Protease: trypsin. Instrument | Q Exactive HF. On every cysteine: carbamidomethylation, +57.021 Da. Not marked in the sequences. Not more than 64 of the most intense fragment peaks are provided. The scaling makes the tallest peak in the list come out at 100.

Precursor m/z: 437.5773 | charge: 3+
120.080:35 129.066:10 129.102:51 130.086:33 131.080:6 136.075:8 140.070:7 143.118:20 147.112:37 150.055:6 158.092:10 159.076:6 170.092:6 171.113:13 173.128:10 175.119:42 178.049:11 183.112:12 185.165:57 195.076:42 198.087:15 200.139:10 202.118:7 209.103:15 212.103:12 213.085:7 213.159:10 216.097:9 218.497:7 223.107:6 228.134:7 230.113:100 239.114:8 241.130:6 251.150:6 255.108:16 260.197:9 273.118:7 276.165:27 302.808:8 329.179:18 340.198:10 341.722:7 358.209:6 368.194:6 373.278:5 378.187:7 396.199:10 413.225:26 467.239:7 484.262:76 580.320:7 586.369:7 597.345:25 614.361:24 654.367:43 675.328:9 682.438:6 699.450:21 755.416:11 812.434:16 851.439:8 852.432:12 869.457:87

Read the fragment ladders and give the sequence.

With m/z 437.5773 and charge 3+, the precursor has a neutral mass of 1309.710 Da.

y series, read from the C-terminus, starting from water plus a proton (19.018):
y1 175.119: +156.101 = R
y2 276.165: +101.046 = T
y3 413.225: +137.060 = H
y4 484.262: +71.037 = A
y5 597.345: +113.083 = L/I
y6 654.367: +57.022 = G
y7 755.416: +101.049 = T
y8 812.434: +57.018 = G
y9 869.457: +57.023 = G
Going from the last y ion to the whole peptide (MH+): 441.26 = a gap, not read here

b-ion series, N-terminus onward, starting at 1.007 (a proton):
b2 230.113: +229.106 = a gap that may be Q + T (this step gives no order)
b3 329.179: +99.066 = V

From b 329.179, y 869.457 and the neutral mass: 113.09 = L/I

Together the steps give (229.106 Da)VLGGTGLAHTR, with each open stretch written as its mass. L = Leu or Ile.

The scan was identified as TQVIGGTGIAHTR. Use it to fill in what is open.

Gap 229.106 -> TQ (229.106)
Calculated mass 1309.710 Da; observed 1309.710 Da.

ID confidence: 99%
Peak identities:
131.080	int(GT-CO)
143.118	int(IG-CO)
158.092	y1-NH3
159.076	int(GT)
171.113	int(IG)
175.119	y1
185.165	int(VI-CO)
198.087	int(GGT-H2O)
200.139	int(QV-CO)
202.118	a2
209.103	int(AH)
212.103	b2-H2O
213.085	b2-NH3
213.159	int(VI)
216.097	int(GGT)
228.134	int(QV)
230.113	b2
239.114	int(HT)
273.118	int(GGTG)
276.165	y2
329.179	b3
396.199	y3-NH3
413.225	y3
467.239	y4-NH3
484.262	y4
580.320	y5-NH3
597.345	y5
654.367	y6
755.416	y7
812.434	y8
851.439	y9-H2O
852.432	y9-NH3
869.457	y9